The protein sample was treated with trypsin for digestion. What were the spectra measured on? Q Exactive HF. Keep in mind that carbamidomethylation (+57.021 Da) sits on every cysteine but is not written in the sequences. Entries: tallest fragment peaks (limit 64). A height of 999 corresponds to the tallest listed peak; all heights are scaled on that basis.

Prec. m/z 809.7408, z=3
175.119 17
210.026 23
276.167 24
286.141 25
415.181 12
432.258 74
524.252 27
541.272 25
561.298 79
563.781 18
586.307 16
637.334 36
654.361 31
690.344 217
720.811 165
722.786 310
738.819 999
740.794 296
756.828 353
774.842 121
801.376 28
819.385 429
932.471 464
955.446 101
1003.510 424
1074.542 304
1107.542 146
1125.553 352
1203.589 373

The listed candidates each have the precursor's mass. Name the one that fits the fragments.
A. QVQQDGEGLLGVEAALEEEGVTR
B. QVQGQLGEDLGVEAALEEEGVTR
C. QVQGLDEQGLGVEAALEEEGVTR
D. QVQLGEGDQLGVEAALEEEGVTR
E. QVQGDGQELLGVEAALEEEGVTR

Answer: B

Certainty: 99%
Fragment matches: 932.47 [y8] | 819.39 [y7] | 1003.51 [y9] | 1203.59 [y11] | 1125.55 [b11] | 1074.54 [y10] | 690.34 [y6] | 1107.54 [b11-H2O] | 955.45 [b9] | 561.30 [y5] | 432.26 [y4] | 637.33 [b6-NH3] | 654.36 [b6] | 801.38 [y7-H2O] | 524.25 [b5-NH3] | 286.14 [internal DLG] | 541.27 [b5] | 276.17 [y2] | 175.12 [y1] | 415.18 [internal LGED]